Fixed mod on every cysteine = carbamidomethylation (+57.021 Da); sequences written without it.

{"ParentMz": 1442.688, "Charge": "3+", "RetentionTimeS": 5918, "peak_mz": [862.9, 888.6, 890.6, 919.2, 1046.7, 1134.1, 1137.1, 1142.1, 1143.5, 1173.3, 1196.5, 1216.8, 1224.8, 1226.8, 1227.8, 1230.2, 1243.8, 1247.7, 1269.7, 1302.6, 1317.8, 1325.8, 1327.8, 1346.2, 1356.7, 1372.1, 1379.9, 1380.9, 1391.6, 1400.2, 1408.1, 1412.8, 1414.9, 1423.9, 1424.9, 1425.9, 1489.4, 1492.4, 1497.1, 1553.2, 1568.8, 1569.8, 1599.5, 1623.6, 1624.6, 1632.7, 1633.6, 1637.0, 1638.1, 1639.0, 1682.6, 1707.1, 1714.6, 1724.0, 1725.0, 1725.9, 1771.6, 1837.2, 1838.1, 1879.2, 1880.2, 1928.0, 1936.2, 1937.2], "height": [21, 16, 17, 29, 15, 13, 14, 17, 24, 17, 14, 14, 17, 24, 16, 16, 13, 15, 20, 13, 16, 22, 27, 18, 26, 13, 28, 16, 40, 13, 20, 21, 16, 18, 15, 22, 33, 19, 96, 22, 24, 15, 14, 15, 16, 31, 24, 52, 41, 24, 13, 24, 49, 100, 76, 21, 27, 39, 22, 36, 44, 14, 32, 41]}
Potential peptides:
- DVNGALGCLYGTLPDVDEFGQFVISPDVVNSFHQFGYVK with a sodium ion in place of a proton (+21.982 Da) (unlocalised)	weak
Neutral mass: 4325.042 Da
Ions assigned:
y16++	919.2
b10-NH3	1046.7
b22++	1196.5
y10	1226.8
y10 13C	1227.8
b13-NH3	1317.8
y11	1325.8
y24++	1379.9
b14-NH3	1414.9
y12	1424.9
b28-H2O++	1492.4
y26++	1497.1
b15	1568.8
b15 13C	1569.8
y29-H2O++	1623.6
y29++	1632.7
y14	1637.0
y14 13C	1638.1
y15-NH3	1707.1
y15	1724.0
y16	1837.2
y16 13C	1838.1
y33++	1879.2
y17	1936.2
y17 13C	1937.2

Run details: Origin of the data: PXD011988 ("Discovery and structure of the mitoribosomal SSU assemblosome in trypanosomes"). Taxonomy: Trypanosoma brucei brucei TREU927. Experimental condition: strain: TREU927; material: affinity-purified mitoribosomal small subunit assembly intermediate. The digest was prepared with trypsin. The measurements were made on LTQ Orbitrap Elite. Fragment tolerance: 0.5 m/z.